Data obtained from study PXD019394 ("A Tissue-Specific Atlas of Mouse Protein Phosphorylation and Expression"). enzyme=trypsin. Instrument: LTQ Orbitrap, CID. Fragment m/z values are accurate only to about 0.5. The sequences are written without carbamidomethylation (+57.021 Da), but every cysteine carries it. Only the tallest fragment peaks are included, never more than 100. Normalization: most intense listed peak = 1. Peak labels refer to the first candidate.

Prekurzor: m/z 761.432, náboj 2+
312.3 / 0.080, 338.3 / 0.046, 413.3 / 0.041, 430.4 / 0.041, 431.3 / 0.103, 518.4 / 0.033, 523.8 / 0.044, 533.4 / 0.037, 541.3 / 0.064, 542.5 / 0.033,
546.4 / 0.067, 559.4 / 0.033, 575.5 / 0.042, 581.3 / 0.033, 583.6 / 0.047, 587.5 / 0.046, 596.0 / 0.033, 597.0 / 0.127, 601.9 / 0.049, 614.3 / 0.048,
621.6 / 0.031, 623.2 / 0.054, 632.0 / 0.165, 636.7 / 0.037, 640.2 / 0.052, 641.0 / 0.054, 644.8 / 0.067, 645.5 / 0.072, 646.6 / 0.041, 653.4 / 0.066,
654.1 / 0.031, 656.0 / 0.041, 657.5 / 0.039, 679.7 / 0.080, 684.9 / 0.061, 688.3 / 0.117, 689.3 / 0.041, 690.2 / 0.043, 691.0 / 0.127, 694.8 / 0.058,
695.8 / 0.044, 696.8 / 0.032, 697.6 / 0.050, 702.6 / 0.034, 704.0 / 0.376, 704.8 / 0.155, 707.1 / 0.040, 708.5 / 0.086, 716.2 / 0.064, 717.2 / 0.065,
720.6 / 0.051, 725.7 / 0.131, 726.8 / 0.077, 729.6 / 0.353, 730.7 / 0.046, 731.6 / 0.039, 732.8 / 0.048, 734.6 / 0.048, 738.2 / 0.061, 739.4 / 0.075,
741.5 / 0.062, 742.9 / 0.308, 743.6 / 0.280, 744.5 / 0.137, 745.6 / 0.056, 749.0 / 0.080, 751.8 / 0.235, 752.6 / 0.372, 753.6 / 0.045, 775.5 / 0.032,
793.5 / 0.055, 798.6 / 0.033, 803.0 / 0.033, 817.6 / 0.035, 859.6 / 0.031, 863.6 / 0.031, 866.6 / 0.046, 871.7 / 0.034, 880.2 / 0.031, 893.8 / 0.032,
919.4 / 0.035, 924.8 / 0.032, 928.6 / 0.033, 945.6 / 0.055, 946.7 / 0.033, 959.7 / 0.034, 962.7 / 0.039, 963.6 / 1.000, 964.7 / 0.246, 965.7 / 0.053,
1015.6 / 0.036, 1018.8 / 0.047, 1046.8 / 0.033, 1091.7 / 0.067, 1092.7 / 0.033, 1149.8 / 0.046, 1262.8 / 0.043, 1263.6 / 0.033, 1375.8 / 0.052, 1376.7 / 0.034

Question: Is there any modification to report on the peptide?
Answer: No reportable modification.

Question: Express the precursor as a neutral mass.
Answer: Mass (neutral) 1520.849 Da, computed as (m/z − 1.00728) × 2.

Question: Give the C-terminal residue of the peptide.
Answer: Lysine, K.

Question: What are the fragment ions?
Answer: y6 (729.6), y7 (866.6), y8 (963.6), y9 (1091.7), y10 2+ (597.0), y12 2+ (704.0), b4 (431.3), b5 (559.4), b7 (793.5), b11 (1262.8), b11 2+ (632.0), b12 (1375.8), b12 2+ (688.3), b3-H2O (312.3), b4-H2O (413.3), b5-H2O (541.3), b7-H2O (775.5), precursor-H2O 2+ (752.6), y6 M+1 (730.7), y8 M+1 (964.7), y9 M+1 (1092.7), b11 M+1 (1263.6), b12 M+1 (1376.7)

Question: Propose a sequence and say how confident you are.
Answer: DTLTKPHPCVLLK, probable, 90%

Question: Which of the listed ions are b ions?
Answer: b4, b5, b7, b11 and b12.

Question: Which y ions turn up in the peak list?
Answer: y6, y7, y8, y9, y10 and y12.